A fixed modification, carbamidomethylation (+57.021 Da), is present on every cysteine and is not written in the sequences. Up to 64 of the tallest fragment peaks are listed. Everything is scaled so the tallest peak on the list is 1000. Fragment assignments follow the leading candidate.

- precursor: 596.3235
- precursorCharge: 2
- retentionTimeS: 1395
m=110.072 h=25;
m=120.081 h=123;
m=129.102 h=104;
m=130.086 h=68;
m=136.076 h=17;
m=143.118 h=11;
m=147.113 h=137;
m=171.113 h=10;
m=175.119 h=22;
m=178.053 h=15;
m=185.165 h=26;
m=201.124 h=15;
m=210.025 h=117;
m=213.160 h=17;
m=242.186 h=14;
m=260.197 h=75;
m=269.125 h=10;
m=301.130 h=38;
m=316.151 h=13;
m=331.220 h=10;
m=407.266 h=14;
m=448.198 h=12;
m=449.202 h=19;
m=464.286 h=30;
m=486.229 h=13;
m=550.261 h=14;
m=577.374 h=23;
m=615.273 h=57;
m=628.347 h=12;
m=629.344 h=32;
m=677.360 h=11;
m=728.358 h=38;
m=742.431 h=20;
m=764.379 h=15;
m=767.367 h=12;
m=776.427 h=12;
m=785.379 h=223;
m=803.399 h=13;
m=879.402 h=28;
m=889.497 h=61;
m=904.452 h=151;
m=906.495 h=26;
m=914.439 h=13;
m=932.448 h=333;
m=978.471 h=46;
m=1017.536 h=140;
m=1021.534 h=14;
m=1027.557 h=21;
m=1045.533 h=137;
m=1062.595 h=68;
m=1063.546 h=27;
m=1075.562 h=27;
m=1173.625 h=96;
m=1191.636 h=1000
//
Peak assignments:
120.08 → imm F
129.10 → y1-H2O+
130.09 → y1-NH3+
147.11 → y1+
242.19 → y2-H2O+
260.20 → y2+
269.13 → b2-NH3+
407.27 → y3+
464.29 → y4+
486.23 → b4+
577.37 → y5+
615.27 → b5+
728.36 → b6+
767.37 → b7-H2O+
785.38 → b7+
904.45 → a8+
906.50 → y8+
914.44 → b8-H2O+
932.45 → b8+
1017.54 → a9+
1045.53 → b9+
1062.60 → y9+
1191.64 → precursor+
Top candidate: ERAEEIGFLK, 0.99
Modified residues: none | Protein match: Ribosomal S29 subunit (ACA1_064650, L8GYR9) | Taxon: Acanthamoeba castellanii | Observed mass: 1190.632 Da | Order taken from the database: A3-E4

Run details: The sample under study is from Acanthamoeba castellanii str. Neff. Recorded for this sample: strain: Neff; material: purified mature cyst walls. Protease used: trypsin.